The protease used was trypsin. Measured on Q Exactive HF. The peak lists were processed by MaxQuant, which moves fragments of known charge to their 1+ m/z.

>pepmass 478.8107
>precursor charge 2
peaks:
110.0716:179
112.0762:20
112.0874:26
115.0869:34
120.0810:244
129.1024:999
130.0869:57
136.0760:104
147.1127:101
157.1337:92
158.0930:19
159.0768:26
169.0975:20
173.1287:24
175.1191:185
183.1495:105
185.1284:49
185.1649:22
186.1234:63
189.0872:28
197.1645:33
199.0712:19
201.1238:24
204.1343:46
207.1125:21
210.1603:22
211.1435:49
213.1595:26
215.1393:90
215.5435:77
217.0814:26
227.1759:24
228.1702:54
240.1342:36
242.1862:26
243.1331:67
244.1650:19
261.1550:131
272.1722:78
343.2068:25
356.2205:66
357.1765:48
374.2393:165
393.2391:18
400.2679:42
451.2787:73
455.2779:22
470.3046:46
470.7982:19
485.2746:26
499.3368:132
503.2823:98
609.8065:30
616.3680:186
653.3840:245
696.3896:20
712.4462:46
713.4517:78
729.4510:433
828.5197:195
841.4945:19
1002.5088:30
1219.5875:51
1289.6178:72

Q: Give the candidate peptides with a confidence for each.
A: KVLENLIK
Conf.: strong, 90%

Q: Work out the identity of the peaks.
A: 147.1127 (y1), 244.1650 (y4++), 616.3680 (y5), 729.4510 (y6), 828.5197 (y7), 228.1702 (b2), 129.1024 (y1-H2O), 130.0869 (y1-NH3), 242.1862 (y2-H2O), 356.2205 (y6-H2O++), 210.1603 (b2-H2O), 211.1435 (b2-NH3), 357.1765 (int LEN)

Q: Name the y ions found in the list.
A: y1, y4, y5, y6 and y7.